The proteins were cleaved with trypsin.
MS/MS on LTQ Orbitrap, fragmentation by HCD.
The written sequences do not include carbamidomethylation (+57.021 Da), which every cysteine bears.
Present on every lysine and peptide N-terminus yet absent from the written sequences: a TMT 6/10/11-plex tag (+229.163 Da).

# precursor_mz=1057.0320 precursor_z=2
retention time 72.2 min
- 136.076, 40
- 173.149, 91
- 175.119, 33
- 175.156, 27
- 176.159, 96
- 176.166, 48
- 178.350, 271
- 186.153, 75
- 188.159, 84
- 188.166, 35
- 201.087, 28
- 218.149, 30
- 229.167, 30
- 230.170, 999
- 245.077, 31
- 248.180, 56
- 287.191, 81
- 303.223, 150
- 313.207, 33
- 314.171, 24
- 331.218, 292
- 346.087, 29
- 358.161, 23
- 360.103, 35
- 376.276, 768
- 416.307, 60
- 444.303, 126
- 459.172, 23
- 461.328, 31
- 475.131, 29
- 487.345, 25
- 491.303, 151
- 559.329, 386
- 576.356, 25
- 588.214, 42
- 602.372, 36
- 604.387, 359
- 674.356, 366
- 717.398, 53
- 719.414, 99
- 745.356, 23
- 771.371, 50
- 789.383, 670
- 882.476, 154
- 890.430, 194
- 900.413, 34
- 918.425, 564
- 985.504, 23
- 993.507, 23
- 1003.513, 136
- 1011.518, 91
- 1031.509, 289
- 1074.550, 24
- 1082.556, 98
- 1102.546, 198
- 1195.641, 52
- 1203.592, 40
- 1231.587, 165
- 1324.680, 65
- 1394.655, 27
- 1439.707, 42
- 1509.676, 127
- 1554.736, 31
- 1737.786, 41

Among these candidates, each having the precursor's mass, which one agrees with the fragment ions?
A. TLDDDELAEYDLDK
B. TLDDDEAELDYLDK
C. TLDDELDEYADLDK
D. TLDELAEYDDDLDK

(A)
For the b and y ions, the match counts are 23 for A, 17 for B, 15 for C and 11 for D.

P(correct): 99%
Labelled peaks: 136.076 = Imm-Y | 201.087 = int. AE | 230.170 = cleaved tag | 245.077 = int. DE | 303.223 = a1 | 314.171 = int. ELA | 331.218 = b1 | 346.087 = int. DDD | 358.161 = int. DEL | 360.103 = int. DDE | 376.276 = y1 | 416.307 = a2 | 444.303 = b2 | 459.172 = int. LDDD | 475.131 = int. DDDE | 491.303 = y2 | 559.329 = b3 | 604.387 = y3 | 674.356 = b4 | 719.414 = y4 | 771.371 = b5-18 | 789.383 = b5 | 882.476 = y5 | 890.430 = a6 | 900.413 = b6-18 | 918.425 = b6 | 993.507 = y6-18 | 1003.513 = a7 | 1011.518 = y6 | 1031.509 = b7 | 1074.550 = a8 | 1082.556 = y7 | 1102.546 = b8 | 1195.641 = y8 | 1203.592 = a9 | 1231.587 = b9 | 1324.680 = y9 | 1394.655 = b10 | 1439.707 = y10 | 1509.676 = b11 | 1554.736 = y11 | 1737.786 = b13